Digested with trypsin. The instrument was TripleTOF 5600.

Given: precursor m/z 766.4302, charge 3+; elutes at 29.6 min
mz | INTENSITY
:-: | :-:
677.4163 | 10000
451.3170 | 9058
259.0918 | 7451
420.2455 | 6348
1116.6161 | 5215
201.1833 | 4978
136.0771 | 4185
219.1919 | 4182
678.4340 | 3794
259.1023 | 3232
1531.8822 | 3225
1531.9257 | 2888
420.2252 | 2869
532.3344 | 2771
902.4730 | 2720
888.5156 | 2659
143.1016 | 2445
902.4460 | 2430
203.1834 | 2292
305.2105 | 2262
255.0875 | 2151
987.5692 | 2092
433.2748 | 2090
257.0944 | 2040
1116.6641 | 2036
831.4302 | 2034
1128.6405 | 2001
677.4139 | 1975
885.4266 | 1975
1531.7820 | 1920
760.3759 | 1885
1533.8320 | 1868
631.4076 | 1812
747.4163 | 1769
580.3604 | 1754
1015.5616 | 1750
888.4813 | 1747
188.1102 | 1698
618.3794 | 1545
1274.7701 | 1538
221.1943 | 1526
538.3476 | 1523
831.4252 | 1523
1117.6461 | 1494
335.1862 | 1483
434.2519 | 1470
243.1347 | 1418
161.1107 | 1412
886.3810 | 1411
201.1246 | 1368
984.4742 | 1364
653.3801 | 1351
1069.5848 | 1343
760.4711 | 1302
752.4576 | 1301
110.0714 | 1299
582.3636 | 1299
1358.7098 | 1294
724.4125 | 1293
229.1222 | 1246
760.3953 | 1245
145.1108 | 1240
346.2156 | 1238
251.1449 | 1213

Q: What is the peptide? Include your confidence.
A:
  (+304.21)-QVVEQVEIEYVPEK(+304.21) [almost certain]

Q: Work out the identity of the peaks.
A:
451.32	y1
580.36	y2
677.41	y3
433.27	b1
532.33	b2
631.41	b3
888.52	b5
987.57	b6
1116.62	b7
136.08	imm. Y
305.21	whole tag